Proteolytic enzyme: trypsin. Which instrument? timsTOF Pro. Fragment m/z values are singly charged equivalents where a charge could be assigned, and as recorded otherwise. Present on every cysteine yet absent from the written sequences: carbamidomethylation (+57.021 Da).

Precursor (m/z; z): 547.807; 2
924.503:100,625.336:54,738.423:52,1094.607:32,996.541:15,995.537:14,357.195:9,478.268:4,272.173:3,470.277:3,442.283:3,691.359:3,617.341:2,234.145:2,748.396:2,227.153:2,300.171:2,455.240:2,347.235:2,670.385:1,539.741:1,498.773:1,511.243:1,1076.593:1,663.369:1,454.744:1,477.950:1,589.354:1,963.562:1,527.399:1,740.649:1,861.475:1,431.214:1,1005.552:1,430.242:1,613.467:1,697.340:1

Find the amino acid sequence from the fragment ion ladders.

The precursor m/z of 547.807 at charge 2+ translates to a neutral mass of 1093.599 Da.

Series: y; read from: C-terminus; start: water plus a proton (19.018):
y2 234.145: +215.127 = a gap that could be K + S
y3 347.235: +113.090 = L/I
y4 478.268: +131.033 = M
y5 625.336: +147.068 = F
y6 738.423: +113.087 = L/I
y7 924.503: +186.080 = W
y8 995.537: +71.034 = A
Intact peptide (MH+) less the final y ion: 99.07 = V

With a proton (1.007) as the starting point, the b ladder from the N-terminus reads:
b? 357.195: +356.188 = a gap (residues unknown)
b? 470.277: +113.082 = L/I
b? 617.341: +147.064 = F
b? 748.396: +131.055 = M
b? 861.475: +113.079 = L/I
From the final b ion to the whole peptide (MH+ minus water): 215.12 = a gap that could be K + S

That gives VAWLFML<gap 215.127>; these steps do not settle the rest. L is written for L/I.

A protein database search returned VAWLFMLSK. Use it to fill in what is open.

SK accounts for the 215.127 gap (calc. 215.127).
Calculated mass 1093.599 Da; observed 1093.599 Da.

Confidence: almost certain
Labelled peaks:
234.145,y2
300.171,int(WL)
347.235,y3
357.195,b3
442.283,a4
470.277,b4
478.268,y4
589.354,a5
617.341,b5
625.336,y5
738.423,y6
748.396,b6
861.475,b7
924.503,y7
995.537,y8
996.541,y8+i
1094.607,parent